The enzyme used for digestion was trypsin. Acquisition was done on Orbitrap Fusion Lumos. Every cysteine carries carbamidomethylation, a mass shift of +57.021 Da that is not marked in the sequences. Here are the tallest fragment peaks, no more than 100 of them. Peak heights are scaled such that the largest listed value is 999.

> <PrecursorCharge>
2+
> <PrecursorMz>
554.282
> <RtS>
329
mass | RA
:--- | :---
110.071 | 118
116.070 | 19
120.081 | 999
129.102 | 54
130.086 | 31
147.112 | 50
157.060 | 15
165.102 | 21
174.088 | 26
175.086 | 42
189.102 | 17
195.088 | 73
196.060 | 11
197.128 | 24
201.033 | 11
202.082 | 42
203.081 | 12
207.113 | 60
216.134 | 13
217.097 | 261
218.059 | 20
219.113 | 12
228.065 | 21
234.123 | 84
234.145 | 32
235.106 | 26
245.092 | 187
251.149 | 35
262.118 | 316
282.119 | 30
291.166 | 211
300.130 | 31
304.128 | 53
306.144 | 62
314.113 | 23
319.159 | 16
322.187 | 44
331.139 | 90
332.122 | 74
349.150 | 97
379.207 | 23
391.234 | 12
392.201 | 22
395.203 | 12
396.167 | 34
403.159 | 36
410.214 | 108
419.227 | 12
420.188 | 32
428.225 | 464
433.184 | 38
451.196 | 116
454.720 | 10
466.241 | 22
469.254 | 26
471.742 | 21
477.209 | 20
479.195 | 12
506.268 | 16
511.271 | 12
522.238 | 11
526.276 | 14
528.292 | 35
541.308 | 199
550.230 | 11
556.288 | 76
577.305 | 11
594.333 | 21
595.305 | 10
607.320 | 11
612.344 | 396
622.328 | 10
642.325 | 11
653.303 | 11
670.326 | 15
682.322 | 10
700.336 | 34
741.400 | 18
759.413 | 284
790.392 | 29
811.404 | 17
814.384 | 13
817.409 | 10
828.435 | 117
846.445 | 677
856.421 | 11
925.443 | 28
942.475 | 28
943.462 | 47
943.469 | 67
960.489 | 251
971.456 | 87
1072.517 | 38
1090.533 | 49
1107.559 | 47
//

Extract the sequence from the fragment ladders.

Taking the precursor at m/z 554.282 with its charge of 2+, we get a neutral mass of 1106.549 Da.

y series, read from the C-terminus, beginning at water plus a proton (19.018):
y1 147.112: +128.094 = K
y2 234.145: +87.033 = S
y3 291.166: +57.021 = G
y4 428.225: +137.059 = H
y5 541.308: +113.083 = L/I
y6 612.344: +71.036 = A
y7 759.413: +147.069 = F
y8 846.445: +87.032 = S
y9 960.489: +114.044 = N
Last y ion to MH+: 147.07 = F

b-ion ladder, read starting at the N-terminus, from a single proton (1.007):
b2 262.118: +261.111 = a gap consistent with F + N
b3 349.150: +87.032 = S

This spectrum was matched to FNSFAIHGSK, which has a computed mass of 1106.551 Da. The steps do not tell L from I, so the letters chosen there are not shown by the ladders.

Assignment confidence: near certain
Peak annotations: 110.071 imm. H | 120.081 imm. F | 129.102 y1-H2O | 130.086 y1-NH3 | 147.112 y1 | 174.088 internal NS-CO | 195.088 internal HG | 202.082 internal NS | 207.113 internal SF-CO | 216.134 y2-H2O | 217.097 internal SF-H2O | 219.113 internal FA | 234.123 a2 | 234.145 y2 | 235.106 internal SF | 245.092 b2-NH3 | 251.149 internal IH | 262.118 b2 | 282.119 internal HGS | 291.166 y3 | 306.144 internal SFA | 322.187 internal AIH | 331.139 b3-H2O | 332.122 b3-NH3 | 349.150 b3 | 379.207 internal AIHG | 395.203 internal IHGS | 410.214 y4-H2O | 419.227 internal SFAI | 420.188 internal NSFA | 428.225 y4 | 469.254 internal FAIH | 471.742 y9-H2O 2+ | 479.195 b4-NH3 | 541.308 y5 | 550.230 b5-NH3 | 594.333 y6-H2O | 612.344 y6 | 741.400 y7-H2O | 759.413 y7 | 828.435 y8-H2O | 846.445 y8 | 942.475 y9-H2O | 943.462 y9-NH3 | 960.489 y9 | 1107.559 prec